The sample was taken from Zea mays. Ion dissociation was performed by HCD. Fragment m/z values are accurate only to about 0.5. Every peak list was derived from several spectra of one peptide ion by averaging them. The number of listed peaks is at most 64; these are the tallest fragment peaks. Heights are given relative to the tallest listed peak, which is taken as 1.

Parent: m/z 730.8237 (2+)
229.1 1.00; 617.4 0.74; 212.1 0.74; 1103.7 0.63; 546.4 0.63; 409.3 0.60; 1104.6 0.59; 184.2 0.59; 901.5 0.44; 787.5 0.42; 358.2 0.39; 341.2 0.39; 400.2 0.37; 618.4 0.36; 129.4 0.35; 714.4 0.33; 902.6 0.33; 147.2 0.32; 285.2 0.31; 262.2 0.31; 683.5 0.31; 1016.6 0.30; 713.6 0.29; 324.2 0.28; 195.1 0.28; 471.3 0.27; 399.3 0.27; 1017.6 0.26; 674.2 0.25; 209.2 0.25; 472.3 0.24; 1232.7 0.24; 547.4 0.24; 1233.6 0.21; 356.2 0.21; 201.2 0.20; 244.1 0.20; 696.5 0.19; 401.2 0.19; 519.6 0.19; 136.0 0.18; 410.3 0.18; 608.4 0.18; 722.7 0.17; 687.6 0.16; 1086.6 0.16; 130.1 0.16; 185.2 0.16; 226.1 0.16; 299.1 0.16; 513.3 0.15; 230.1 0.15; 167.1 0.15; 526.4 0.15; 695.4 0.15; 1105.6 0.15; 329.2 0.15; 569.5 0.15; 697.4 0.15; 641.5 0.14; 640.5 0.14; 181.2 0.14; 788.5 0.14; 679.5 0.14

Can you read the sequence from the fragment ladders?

Since the precursor at m/z 730.8237 has charge 2+, its neutral mass is 1459.633 Da.

For the y series, read from the C-terminus and start from water plus a proton (19.018):
y1 147.2: +128.2 = K/Q
y2 262.2: +115.0 = D
y3 409.3: +147.1 = F
y4 546.4: +137.1 = H
y5 617.4: +71.0 = A
y7 787.5: +170.1 = a mass that would fit A + V, or G + L/I
y8 901.5: +114.0 = N
y9 1016.6: +115.1 = D
y10 1103.7: +87.1 = S
y11 1232.7: +129.0 = E
Subtract the last y ion from the whole peptide (MH+): 227.9 = a mass that would fit D + L/I, or E + V, or M + P, or N + N

The b ions, taken from the N-terminus, build up from a proton (1.007):
b2 229.1: +228.1 = a mass that would fit D + L/I, or E + V, or M + P, or N + N
b3 358.2: +129.1 = E

The steps fix [228.1 Da]ESDN[170.1 Da]AHFD(K/Q), where a mass stands for residues that they leave open.

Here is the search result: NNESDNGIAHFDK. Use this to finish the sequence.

- NN: calculated 228.086, observed 228.1
- GI: calculated 170.106, observed 170.1
Peptide mass: 1459.633 Da (calculated).

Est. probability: 0.99
Labelled peaks:
147.2: y1
262.2: y2
409.3: y3
546.4: y4
617.4: y5
787.5: y7
901.5: y8
1016.6: y9
1103.7: y10
1232.7: y11
229.1: b2
358.2: b3
130.1: y1-NH3
244.1: y2-H2O
1086.6: y10-NH3
212.1: b2-NH3
341.2: b3-NH3
201.2: a2
674.2: b6 or y12 2+
410.3: y3 13C
547.4: y4 13C
618.4: y5 13C
788.5: y7 13C
902.6: y8 13C
1233.6: y11 13C